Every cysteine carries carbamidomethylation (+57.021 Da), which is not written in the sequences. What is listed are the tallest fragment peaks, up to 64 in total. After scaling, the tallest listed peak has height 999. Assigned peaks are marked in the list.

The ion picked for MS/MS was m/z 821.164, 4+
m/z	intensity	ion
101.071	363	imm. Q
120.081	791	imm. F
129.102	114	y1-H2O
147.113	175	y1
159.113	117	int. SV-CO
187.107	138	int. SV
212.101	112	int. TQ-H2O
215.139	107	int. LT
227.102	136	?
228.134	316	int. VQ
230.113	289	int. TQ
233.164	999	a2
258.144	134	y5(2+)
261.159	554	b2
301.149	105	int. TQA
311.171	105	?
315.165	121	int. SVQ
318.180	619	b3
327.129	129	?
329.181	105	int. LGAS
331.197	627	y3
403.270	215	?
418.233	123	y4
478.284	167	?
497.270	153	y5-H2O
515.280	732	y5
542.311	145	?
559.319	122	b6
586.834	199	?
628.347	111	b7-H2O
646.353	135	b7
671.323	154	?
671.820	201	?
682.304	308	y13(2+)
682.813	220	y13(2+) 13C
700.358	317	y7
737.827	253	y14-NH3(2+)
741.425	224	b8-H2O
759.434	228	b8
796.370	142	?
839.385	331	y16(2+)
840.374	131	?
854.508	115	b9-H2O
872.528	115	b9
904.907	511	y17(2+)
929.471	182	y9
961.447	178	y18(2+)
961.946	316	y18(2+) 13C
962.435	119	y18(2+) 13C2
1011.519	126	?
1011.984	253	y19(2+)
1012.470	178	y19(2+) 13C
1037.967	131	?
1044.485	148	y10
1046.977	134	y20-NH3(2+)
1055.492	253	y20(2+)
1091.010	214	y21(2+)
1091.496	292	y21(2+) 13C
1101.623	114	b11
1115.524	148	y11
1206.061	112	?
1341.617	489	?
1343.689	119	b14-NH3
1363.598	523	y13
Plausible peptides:
#1 LFGLGASLLTQASTLMSVQPEADTQGQPSPSK with a sodium ion in place of a proton (+21.982 Da); the site is not settled (fairly confident)

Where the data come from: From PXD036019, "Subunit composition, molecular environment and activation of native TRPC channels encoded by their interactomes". The study's record names Mus musculus and Rattus norvegicus. The sample: material: brain plasma membrane-enriched fraction; genotype: TRPC1 knockout; treatment: affinity purification with anti-TRPC1 antibodies (1A+1B); extract: solubilised in ComplexioLyte CL-91. Proteins were digested with trypsin.